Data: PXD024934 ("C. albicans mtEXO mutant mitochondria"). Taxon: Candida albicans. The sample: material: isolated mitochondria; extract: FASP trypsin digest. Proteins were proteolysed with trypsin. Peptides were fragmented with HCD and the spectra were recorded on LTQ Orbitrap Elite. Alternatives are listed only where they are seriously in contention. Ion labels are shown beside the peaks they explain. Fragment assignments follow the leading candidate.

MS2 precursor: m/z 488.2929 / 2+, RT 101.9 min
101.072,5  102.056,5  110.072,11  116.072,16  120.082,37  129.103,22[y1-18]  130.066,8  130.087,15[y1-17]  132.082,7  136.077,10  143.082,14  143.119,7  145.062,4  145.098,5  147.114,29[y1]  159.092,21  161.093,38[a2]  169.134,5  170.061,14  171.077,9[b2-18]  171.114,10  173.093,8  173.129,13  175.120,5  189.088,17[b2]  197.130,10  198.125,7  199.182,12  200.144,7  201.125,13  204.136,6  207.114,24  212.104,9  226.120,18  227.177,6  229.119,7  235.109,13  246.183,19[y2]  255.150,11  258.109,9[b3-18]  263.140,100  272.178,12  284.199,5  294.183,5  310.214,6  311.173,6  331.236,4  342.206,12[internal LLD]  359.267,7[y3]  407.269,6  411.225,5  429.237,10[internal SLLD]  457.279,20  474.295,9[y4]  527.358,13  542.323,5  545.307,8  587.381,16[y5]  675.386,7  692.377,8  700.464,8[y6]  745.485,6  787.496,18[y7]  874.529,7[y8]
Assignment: TSSLLDLVK (99%)
PTMs: none
Molecular formula: C43H78N10O15
Monoisotopic mass: 974.5648 Da
Explained intensity: 30%
Backbone bonds with an ion: 8 of 8
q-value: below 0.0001
Species: Candida albicans
Measured neutral mass: 974.571 Da